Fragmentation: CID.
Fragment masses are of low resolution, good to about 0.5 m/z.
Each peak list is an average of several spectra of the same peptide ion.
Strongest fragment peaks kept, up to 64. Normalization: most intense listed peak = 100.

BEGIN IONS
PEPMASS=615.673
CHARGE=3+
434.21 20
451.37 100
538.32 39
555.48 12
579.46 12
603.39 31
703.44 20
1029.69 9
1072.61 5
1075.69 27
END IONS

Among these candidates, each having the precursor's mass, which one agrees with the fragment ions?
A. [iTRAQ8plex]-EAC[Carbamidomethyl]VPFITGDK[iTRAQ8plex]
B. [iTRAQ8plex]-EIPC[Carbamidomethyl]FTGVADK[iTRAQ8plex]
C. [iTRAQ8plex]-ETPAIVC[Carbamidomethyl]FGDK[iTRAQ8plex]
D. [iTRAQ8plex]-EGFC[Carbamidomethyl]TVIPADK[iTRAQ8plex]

C ([iTRAQ8plex]-ETPAIVC[Carbamidomethyl]FGDK[iTRAQ8plex]).

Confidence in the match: 99%
Fragment assignments:
| m/z | ion |
|---|---|
| 434.21 | b1 |
| 451.37 | y1 |
| 538.32 | b7^2+ |
| 703.44 | b4 |
| 1029.69 | y6 |
| 1075.69 | b7 |